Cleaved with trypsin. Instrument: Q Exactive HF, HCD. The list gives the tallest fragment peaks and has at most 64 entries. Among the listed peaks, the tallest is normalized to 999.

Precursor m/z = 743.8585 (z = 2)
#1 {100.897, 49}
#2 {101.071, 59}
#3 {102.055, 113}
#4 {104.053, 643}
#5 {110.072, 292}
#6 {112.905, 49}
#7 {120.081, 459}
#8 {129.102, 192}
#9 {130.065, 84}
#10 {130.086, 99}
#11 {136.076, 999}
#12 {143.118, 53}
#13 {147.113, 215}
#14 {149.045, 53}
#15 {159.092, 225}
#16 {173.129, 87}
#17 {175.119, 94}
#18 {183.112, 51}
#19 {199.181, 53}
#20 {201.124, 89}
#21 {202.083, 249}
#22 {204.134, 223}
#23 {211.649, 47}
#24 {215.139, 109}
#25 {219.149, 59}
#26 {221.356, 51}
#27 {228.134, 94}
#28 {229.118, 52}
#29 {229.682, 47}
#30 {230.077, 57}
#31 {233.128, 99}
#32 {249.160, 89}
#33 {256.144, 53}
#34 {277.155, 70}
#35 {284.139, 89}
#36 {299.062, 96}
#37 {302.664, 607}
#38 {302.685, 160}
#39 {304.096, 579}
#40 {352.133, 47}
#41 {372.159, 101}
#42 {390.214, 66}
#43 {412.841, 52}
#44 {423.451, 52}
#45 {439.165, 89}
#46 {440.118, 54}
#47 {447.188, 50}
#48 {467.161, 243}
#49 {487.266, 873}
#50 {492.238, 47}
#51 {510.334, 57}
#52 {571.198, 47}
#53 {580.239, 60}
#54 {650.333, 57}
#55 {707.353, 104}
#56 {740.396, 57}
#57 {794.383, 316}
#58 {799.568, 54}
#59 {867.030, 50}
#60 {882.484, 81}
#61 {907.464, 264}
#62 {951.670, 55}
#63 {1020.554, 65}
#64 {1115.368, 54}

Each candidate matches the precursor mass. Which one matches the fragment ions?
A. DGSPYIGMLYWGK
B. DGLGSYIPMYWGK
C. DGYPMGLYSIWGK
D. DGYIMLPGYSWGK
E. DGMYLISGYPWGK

It is E, DGMYLISGYPWGK.

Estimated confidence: 0.99
Fragment matches:
immonium M	104.053
y1-H2O	129.102
y1-NH3	130.086
immonium Y	136.076
y1	147.113
immonium W	159.092
internal IS-CO	173.129
internal IS-H2O	183.112
internal IS	201.124
y2	204.134
internal YL-CO	249.160
internal PW-CO	256.144
internal YL	277.155
internal PW	284.139
b3	304.096
internal GMY	352.133
y3	390.214
a4	439.165
b4	467.161
y4	487.266
b5	580.239
y5	650.333
y6	707.353
y7	794.383
y8	907.464
y9	1020.554